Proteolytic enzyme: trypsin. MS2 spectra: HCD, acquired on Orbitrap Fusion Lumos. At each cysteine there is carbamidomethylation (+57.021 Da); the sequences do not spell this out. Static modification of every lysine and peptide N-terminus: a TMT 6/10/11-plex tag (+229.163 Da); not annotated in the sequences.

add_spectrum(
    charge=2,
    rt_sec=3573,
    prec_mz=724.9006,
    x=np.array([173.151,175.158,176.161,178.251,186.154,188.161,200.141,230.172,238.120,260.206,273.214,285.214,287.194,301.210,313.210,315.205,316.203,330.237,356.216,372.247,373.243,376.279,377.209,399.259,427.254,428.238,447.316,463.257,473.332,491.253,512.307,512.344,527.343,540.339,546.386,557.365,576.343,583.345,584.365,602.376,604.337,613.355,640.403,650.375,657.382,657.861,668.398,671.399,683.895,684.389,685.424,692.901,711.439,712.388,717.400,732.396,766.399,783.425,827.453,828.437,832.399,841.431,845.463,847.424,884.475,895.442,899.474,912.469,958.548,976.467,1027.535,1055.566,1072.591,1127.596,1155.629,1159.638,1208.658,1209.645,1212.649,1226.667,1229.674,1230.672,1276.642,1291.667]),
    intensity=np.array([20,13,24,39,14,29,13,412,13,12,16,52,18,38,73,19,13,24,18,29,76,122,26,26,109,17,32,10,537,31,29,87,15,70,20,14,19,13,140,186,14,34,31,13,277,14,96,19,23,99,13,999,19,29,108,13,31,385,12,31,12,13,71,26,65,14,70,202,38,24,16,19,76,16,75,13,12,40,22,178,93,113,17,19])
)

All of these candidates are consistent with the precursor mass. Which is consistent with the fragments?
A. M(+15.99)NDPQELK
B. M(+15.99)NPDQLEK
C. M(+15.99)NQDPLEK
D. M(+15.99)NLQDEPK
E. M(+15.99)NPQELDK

Select D (M(+15.99)NLQDEPK). Matches among the b and y ions: 5 for A, 5 for B, 5 for C, 13 for D and 5 for E.

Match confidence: very high
Fragment assignments:
- 692.901: parent-CH4SO^2
- 473.332: y_2
- 230.172: cleaved tag
- 783.425: b_5-CH4SO
- 912.469: b_6-CH4SO
- 602.376: y_3
- 584.365: y_3-H2O
- 376.279: y_1
- 427.254: b_2-CH4SO
- 717.400: y_4
- 668.398: b_4-CH4SO
- 1072.591: y_7
- 845.463: y_5
- 540.339: b_3-CH4SO
- 958.548: y_6
- 491.253: b_2
- 828.437: y_5-NH3
- 847.424: b_5
- 377.209: b_1
- 976.467: b_6
- 576.343: a_3
- 1055.566: y_7-NH3
- 604.337: b_3
- 732.396: b_4
- 827.453: y_5-H2O
- 463.257: a_2